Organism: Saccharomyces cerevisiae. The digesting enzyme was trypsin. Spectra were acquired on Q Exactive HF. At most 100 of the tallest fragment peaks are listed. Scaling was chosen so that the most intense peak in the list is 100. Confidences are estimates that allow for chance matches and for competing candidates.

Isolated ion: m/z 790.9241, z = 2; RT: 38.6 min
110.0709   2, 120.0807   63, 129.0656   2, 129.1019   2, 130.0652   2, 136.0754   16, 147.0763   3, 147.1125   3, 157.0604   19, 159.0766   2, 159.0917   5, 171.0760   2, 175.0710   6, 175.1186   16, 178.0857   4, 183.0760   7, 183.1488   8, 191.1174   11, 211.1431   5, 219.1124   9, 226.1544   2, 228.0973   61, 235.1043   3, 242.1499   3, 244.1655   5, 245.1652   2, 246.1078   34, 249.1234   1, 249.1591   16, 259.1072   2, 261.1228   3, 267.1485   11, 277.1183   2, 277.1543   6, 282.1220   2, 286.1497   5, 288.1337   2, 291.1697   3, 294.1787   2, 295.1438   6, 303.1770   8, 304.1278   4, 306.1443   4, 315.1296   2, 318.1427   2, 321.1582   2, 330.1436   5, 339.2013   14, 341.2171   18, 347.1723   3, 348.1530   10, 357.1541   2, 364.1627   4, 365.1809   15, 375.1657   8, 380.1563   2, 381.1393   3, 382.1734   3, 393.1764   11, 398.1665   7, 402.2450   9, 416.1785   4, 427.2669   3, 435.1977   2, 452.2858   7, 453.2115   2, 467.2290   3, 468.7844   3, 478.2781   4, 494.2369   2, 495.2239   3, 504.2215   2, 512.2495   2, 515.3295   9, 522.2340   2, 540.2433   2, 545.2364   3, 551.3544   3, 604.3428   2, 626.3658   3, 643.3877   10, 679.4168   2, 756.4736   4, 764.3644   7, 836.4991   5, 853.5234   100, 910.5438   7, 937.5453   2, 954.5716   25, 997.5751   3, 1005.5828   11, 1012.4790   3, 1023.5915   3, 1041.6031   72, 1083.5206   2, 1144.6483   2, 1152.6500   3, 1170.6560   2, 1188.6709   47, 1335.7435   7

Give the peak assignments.
175.1186 (y1 +R) | 303.1770 (y2 +Q) | 402.2450 (y3 +V) | 515.3295 (y4 +L) | 643.3877 (y5 +Q) | 756.4736 (y6 +I) | 853.5234 (y7 +P) | 427.2669 (y7 2+) | 954.5716 (y8 +T) | 1041.6031 (y9 +S) | 1188.6709 (y10 +F) | 1335.7435 (y11 +F) | 175.0710 (b2 +SS) | 246.1078 (b3 +A) | 393.1764 (b4 +F) | 540.2433 (b5 +F) | 286.1497 (y2-NH3) | 626.3658 (y5-NH3) | 836.4991 (y7-NH3) | 937.5453 (y8-NH3) | 468.7844 (y8-H2O 2+) | 1023.5915 (y9-H2O) | 1170.6560 (y10-H2O) | 157.0604 (b2-H2O) | 228.0973 (b3-H2O) | 375.1657 (b4-H2O) | 522.2340 (b5-H2O) | 147.0763 (a2) | 365.1809 (a4) | 512.2495 (a5) | 159.0766 (internal-SA) | 183.1488 (internal-PI-CO) | 191.1174 (internal-AF-CO) | 211.1431 (internal-PI) | 219.1124 (internal-AF) | 242.1499 (internal-IQ) | 267.1485 (internal-FF-CO) | 288.1337 (internal-SAF-H2O) | 295.1438 (internal-FF) | 306.1443 (internal-SAF) | 339.2013 (internal-PIQ) | 341.2171 (internal-QLV) | 364.1627 (internal-FFS-H2O) | 382.1734 (internal-FFS) | 452.2858 (internal-PIQL) | 453.2115 (internal-SAFF) | 551.3544 (internal-PIQLV) | 679.4168 (internal-PIQLVQ) | 120.0807 (immonium F)

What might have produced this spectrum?
SSAFFSTPIQLVQR
Match confidence: 0.99

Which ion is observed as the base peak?
The peak at m/z 853.5234 comes from y7, that is, the last 7 residues (PIQLVQR), charge 1+.

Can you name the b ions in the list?
b2, b3, b4 and b5.